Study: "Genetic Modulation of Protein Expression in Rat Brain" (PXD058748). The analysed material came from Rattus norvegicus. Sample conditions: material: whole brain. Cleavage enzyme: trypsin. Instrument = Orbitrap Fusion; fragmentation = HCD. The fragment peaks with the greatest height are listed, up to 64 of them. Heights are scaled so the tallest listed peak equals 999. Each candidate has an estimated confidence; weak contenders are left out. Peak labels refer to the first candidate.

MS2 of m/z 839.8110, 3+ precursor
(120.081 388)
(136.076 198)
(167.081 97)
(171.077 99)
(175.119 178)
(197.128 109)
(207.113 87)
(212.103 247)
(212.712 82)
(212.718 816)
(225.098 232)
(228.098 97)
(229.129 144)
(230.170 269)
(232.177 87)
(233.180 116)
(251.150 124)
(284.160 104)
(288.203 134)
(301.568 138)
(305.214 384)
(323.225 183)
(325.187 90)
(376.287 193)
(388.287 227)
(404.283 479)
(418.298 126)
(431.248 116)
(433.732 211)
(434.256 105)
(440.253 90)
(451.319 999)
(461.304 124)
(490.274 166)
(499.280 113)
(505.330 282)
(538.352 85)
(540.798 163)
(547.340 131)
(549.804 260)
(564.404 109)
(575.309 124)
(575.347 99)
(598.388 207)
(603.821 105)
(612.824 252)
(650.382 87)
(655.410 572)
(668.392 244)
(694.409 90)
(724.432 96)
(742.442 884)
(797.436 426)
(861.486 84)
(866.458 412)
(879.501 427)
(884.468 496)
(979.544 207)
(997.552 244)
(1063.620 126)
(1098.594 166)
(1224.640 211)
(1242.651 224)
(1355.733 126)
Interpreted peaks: 451.319 is y1 +K(tmtpro), 598.388 is y2 +F, 655.410 is y3 +G, 742.442 is y4 +S, 879.501 is y5 +H, 440.253 is y5^2, 1063.620 is y7 +AI, 404.283 is b1 +(tmtpro)-V, 505.330 is b2 +T, 668.392 is b3 +Y, 797.436 is b4 +E, 884.468 is b5 +S, 997.552 is b6 +L, 1098.594 is b7 +T, 1242.651 is b9 +SG, 1355.733 is b10 +I, 724.432 is y4-H2O, 861.486 is y5-H2O, 431.248 is y5-H2O^2, 650.382 is b3-H2O, 866.458 is b5-H2O, 979.544 is b6-H2O, 1224.640 is b9-H2O, 376.287 is a1, 225.098 is internal-HS, 251.150 is internal-IH, 120.081 is imm F, 136.076 is imm Y, 305.214 is intact tag
Candidates: {"(tmtpro)-VTYESLTSGIVAIHSGFK(tmtpro)": 0.99}
Calculated monoisotopic mass: 2516.4136 Da | Precursor error: -1.0 ppm | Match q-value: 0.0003 | Species: Rattus norvegicus